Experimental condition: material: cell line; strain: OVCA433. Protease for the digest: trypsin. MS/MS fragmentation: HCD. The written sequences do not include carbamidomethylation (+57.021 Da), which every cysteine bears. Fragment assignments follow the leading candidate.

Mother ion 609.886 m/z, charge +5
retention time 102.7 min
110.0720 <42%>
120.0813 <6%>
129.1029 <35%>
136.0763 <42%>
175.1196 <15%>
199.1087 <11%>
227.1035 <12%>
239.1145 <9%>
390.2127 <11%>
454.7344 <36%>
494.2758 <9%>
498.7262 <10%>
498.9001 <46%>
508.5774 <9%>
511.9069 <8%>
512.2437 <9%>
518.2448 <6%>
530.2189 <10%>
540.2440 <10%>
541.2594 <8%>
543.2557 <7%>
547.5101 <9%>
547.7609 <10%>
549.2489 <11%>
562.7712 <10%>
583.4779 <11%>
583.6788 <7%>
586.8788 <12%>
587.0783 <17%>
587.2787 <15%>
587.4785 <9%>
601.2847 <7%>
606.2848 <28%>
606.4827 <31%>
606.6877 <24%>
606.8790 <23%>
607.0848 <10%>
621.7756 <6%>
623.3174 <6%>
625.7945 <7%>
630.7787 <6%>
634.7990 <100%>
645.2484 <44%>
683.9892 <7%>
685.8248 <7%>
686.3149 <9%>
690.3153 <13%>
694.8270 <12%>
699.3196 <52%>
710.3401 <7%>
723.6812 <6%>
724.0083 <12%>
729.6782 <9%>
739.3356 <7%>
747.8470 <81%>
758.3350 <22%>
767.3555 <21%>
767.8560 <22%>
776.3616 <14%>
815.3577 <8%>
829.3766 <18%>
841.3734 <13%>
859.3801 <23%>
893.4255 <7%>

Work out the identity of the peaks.
175.1196 is y1 +R, 494.2758 is y4 +AFT, 623.3174 is y5 +E, 390.2127 is y6²⁺ +R, 454.7344 is y7²⁺ +E, 562.7712 is y9²⁺ +SE, 606.2848 is y10²⁺ +S, 634.7990 is y11²⁺ +G, 699.3196 is y12²⁺ +E, 747.8470 is y13²⁺ +P, 498.9001 is y13³⁺, 829.3766 is y14²⁺ +Y, 893.4255 is y15²⁺ +K, 683.9892 is y17³⁺ +TY, 729.6782 is y18³⁺ +H, 586.8788 is y24⁵⁺, 530.2189 is b4, 645.2484 is b5 +D, 758.3350 is b6 +I, 859.3801 is b7 +T, 498.7262 is b8²⁺ +H, 549.2489 is b9²⁺ +T, 630.7787 is b10²⁺ +Y, 694.8270 is b11²⁺ +K, 776.3616 is b12²⁺ +Y, 625.7945 is y11-H2O²⁺, 690.3153 is y12-H2O²⁺, 739.3356 is y13-NH3²⁺, 841.3734 is b7-H2O, 540.2440 is b9-H2O²⁺, 621.7756 is b10-H2O²⁺, 685.8248 is b11-H2O²⁺, 686.3149 is b11-NH3²⁺, 767.3555 is b12-H2O²⁺, 606.4827 is p-NH3⁵⁺, 199.1087 is int. PE-CO, 227.1035 is int. PE, 239.1145 is int. TH, 110.0720 is imm H, 120.0813 is imm F, 136.0763 is imm Y, 587.0783 is y24⁵⁺ 13C, 587.2787 is y24⁵⁺ 13C2, 587.4785 is y24⁵⁺ 13C3, 606.6877 is p-NH3⁵⁺ 13C, 767.8560 is b12-H2O²⁺ 13C

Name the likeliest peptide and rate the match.
DEREDITHTYKYPEGSSEEREAFTR (0.99)